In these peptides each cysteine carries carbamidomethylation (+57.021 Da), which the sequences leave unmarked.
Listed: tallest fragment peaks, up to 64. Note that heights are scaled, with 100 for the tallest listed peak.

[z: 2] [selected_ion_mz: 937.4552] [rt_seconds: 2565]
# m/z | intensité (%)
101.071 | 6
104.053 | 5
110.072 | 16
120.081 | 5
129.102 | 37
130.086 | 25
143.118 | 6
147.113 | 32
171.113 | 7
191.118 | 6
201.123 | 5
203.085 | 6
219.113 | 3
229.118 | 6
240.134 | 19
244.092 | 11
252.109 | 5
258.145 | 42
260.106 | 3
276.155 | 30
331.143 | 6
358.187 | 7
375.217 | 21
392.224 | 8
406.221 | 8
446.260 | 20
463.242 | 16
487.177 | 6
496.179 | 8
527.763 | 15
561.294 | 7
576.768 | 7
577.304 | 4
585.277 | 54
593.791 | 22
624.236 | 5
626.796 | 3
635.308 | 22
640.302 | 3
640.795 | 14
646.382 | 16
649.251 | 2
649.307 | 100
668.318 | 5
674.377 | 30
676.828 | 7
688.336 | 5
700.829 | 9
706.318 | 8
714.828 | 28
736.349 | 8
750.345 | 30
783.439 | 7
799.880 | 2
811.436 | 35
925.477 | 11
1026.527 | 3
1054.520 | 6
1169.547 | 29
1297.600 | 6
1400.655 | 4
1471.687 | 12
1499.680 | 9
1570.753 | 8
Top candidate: AFRWLHNEDQMAVEK
Confidence: 0.99
Molecular formula: C83H124N24O24S
Calculated monoisotopic mass: 1872.8941 Da
Share of listed intensity explained: 86%
Protein's organism: Mus musculus
Neutral mass: 1872.896 Da
What each peak is:
649.307 b10^2+
585.277 b9^2+
258.145 y2-H2O
129.102 y1-H2O
811.436 b6
147.113 y1
276.155 y2
674.377 b5
750.345 b12^2+
1169.547 b9
714.828 b11^2+
130.086 y1-NH3
375.217 b3
446.260 y4
110.072 imm(H)
646.382 a5
463.242 b7^2+
527.763 b8^2+
640.795 b10-NH3^2+
1471.687 a12
244.092 NE internal
925.477 b7
1499.680 b12
496.179 HNED internal
706.318 b11-NH3^2+
561.294 b4
783.439 a6
576.768 b9-NH3^2+
358.187 b3-NH3
171.113 AV internal
1297.600 b10
101.071 imm(Q)
229.118 VE internal
203.085 MA internal
331.143 QMA internal
191.118 a2
1054.520 b8
143.118 AV-CO internal
487.177 NEDQ internal
688.336 y6-NH3
120.081 imm(F)
104.053 imm(M)
252.109 HN internal
201.123 VE-CO internal
577.304 y5
1026.527 a8
640.302 b10-H2O^2+
219.113 b2
260.106 QM internal
799.880 b13^2+

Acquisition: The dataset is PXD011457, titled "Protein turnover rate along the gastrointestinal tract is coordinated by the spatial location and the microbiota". The biological material was derived from Mus musculus. The sample: fraction: SAX fraction pH 3. Enzymatic digestion was performed using trypsin. Fragmentation: HCD.